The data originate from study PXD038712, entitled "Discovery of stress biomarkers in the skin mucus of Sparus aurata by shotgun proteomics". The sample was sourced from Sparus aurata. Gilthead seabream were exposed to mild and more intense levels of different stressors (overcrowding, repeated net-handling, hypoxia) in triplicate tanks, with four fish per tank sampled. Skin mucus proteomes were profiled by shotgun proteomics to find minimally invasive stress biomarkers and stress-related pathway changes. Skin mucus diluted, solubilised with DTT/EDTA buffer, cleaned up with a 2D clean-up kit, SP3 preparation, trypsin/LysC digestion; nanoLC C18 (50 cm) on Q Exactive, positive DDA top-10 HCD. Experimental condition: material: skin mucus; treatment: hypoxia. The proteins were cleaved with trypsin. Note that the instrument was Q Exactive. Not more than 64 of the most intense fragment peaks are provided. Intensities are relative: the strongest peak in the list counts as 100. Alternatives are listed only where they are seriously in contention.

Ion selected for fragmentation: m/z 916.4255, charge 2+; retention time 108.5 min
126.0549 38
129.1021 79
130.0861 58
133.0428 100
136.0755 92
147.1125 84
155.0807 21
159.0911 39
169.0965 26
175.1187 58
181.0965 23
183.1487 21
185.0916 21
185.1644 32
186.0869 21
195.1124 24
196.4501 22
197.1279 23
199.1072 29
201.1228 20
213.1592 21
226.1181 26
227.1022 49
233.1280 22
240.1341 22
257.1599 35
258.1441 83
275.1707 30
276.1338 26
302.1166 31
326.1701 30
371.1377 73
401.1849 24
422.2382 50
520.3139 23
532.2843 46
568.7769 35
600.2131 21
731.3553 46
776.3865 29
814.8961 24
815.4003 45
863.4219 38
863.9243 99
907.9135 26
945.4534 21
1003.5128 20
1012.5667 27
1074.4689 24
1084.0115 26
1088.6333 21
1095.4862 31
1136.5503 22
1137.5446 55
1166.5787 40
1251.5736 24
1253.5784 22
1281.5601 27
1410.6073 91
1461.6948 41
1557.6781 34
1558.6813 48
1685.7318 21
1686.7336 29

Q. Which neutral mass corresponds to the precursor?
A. Taking the proton mass 1.00728 off the m/z and then multiplying by 2 gives 1830.836 Da.

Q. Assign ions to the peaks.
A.
  147.11 y1+ +K
  275.17 y2+ +Q
  422.24 y3+ +F
  1136.55 y8+
  568.78 y8++
  1251.57 y9+ +D
  731.36 y11++ +PL
  371.14 b3+ +[-17.0265]-QVC[+57.0215]
  1095.49 b9+
  1281.56 b10+ +W
  1410.61 b11+ +E
  1557.68 b12+ +F
  1685.73 b13+ +Q
  129.10 y1-H2O+
  130.09 y1-NH3+
  257.16 y2-H2O+
  258.14 y2-NH3+
  1253.58 a10+
  907.91 prec-NH3++
  326.17 int PLD
  133.04 imm C(cam)
  159.09 imm W
  1558.68 b12+ isotope
  1686.73 b13+ isotope

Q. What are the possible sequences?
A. [-17.0265]-QVC[+57.0215]PLDNREWEFQK (prob. 0.99)